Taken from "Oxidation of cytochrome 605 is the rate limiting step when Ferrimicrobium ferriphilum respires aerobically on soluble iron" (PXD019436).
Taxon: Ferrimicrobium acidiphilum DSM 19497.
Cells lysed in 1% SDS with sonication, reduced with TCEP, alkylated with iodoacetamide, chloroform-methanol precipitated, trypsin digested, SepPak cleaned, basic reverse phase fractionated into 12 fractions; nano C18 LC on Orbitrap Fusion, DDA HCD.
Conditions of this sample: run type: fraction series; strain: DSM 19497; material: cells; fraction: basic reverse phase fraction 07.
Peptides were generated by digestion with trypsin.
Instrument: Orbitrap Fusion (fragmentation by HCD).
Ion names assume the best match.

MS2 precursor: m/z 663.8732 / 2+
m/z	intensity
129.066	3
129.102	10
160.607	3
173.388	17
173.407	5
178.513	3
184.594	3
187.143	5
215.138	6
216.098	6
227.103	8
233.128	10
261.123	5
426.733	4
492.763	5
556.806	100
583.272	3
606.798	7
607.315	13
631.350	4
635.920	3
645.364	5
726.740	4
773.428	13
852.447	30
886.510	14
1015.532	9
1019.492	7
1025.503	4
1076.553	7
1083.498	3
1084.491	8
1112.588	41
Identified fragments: 129.102 y1-H2O | 187.143 a2 | 215.138 b2 | 227.103 PE internal | 556.806 y9²⁺ | 583.272 PEIQD internal | 645.364 y5 | 773.428 y6 | 886.510 y7
Candidate sequences:
1. LTPEIQDNIRK (0.90)
Modifications: none | Formula: C57H99N17O19 | Calculated mass: 1325.7303 Da | Mass error: +1.2 ppm | Explained intensity: 45% | Backbone bonds with an ion: 4 of 10 | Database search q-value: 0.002 | Organism: Ferrimicrobium acidiphilum | Residues whose order the peaks leave open: L1-T2, P3-E4, D7-K11